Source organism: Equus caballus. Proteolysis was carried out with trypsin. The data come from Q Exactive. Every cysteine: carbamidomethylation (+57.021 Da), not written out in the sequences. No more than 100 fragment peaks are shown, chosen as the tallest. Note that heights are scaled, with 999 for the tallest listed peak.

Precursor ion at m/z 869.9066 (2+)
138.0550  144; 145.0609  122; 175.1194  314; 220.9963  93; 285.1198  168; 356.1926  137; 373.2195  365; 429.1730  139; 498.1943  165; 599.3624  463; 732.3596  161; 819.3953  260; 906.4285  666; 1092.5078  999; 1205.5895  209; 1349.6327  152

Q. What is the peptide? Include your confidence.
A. SGTGSGSIWSSGSSQPTR, very strong, 99%

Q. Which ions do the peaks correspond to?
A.
y1 +R	175.1194
y3 +PT	373.2195
y7	732.3596
y8 +S	819.3953
y9 +S	906.4285
y10 +W	1092.5078
y11 +I	1205.5895
y13 +GS	1349.6327
b2 +SG	145.0609
y3-NH3	356.1926
b4-H2O	285.1198
b6-H2O	429.1730

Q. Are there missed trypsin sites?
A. No, none.

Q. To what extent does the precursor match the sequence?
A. The error is +3.9 ppm relative to the theoretical m/z of 869.9032.

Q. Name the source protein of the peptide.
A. Fibrinogen A-alpha chain (O97641), residues 314 to 331 (not unique: other genes encoding it, 2).

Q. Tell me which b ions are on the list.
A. b2.